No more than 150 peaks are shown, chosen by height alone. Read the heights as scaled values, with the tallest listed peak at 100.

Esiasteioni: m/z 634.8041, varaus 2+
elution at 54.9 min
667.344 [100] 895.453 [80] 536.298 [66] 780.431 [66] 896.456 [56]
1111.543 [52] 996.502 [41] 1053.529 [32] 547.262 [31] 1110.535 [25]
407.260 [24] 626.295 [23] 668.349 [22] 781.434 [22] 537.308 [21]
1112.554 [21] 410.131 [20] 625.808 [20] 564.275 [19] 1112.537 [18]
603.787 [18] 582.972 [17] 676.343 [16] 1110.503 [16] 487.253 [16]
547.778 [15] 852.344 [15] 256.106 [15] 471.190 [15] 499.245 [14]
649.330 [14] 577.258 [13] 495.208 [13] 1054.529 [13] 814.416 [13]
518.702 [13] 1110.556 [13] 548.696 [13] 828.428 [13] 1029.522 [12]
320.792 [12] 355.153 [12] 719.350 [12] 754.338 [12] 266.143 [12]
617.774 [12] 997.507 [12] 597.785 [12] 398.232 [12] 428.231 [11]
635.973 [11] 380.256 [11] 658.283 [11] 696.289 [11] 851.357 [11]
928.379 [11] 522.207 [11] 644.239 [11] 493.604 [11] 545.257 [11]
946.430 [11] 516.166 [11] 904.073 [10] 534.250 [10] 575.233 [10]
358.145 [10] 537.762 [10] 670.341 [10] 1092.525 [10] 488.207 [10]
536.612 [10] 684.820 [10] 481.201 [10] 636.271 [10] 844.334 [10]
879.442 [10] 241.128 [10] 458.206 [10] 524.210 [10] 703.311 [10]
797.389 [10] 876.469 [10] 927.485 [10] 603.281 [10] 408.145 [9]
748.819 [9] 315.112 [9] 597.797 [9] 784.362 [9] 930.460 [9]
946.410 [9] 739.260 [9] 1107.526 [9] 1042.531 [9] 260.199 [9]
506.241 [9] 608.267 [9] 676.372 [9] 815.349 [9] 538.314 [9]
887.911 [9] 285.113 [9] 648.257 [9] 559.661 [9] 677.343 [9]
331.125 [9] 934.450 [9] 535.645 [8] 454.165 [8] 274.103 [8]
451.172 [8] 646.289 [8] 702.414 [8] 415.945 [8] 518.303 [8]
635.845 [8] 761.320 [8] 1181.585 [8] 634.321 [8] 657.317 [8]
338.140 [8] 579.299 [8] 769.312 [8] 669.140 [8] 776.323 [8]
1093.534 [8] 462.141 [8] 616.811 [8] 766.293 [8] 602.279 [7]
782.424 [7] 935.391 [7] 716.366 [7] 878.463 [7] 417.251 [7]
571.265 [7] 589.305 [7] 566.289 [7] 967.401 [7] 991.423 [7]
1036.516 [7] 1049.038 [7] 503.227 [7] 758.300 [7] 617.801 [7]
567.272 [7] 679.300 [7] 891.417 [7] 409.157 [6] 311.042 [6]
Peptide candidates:
* GTGGTDLMEFLK (0.99)
Precursor mass error: -14.3 ppm
Share of listed intensity explained: 36%
Cleavages seen: 9 of 11
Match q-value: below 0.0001
Precursor neutral mass: 1267.594 Da
Ion assignments: 260.199 [y2 +LK]; 407.260 [y3 +F]; 536.298 [y4 +E]; 667.344 [y5 +M]; 780.431 [y6 +L]; 895.453 [y7 +D]; 996.502 [y8 +T]; 1053.529 [y9 +G]; 1110.556 [y10 +G]; 602.279 [b7]; 518.303 [y4-H2O]; 649.330 [y5-H2O]; 1036.516 [y9-NH3]; 1092.525 [y10-H2O]; 547.262 [y10-NH3++]; 597.785 [y11-NH3++]; 471.190 [b6-H2O]; 844.334 [b9-H2O]; 991.423 [b10-H2O]; 625.808 [precursor-H2O++]; 626.295 [precursor-NH3++]; 274.103 [int GTD]; 331.125 [int GGTD]; 668.349 [y5 13C]; 781.434 [y6 13C]; 896.456 [y7 13C]; 997.507 [y8 13C]; 1054.529 [y9 13C]; 1093.534 [y10-H2O 13C]

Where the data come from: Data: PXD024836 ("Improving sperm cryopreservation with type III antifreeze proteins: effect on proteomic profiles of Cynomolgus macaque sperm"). Recorded for this sample: organism: Macaca fascicularis; material: sperm. The protein sample was treated with trypsin for digestion. Instrument | timsTOF Pro.